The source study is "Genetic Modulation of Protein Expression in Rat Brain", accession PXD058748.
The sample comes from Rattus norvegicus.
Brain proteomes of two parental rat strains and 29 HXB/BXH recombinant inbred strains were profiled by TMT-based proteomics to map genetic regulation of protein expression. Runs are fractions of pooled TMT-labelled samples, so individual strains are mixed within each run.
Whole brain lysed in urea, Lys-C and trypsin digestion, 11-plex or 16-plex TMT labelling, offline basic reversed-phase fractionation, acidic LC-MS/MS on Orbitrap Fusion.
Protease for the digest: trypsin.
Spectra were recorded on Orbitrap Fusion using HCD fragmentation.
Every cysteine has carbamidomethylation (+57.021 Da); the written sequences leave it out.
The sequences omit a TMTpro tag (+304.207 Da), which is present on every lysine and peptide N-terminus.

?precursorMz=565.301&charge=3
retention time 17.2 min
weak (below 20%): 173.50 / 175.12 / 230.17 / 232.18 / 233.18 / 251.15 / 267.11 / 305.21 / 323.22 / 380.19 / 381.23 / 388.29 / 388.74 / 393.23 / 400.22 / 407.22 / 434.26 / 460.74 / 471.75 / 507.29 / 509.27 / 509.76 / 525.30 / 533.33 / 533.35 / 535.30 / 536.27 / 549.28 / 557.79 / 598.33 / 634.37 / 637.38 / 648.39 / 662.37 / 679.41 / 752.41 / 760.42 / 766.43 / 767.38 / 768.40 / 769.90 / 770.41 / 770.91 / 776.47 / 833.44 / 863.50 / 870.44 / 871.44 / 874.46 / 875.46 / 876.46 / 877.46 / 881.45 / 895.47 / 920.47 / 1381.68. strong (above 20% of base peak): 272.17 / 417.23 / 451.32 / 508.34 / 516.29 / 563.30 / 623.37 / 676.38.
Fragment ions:
451.32,y1 +K
508.34,y2 +G
623.37,y3 +D
752.41,y4 +E
881.45,y5 +E
509.76,y6 2+ +H
434.26,b1 +E
563.30,b2 +E
676.38,b3 +L
407.22,b4 2+ +H
471.75,b5 2+ +E
536.27,b6 2+ +E
557.79,y7-NH3 2+
535.30,a2
648.39,a3
380.19,int. ELH
305.21,intact tag
Best candidate: EELHEEDGK
Confidence: 0.99
PTMs: only the fixed ones
Chemical formula: C60[13C]14H118N14[15N]4O26
Monoisotopic mass: 1692.8816 Da
Cleavages seen: 8 of 8
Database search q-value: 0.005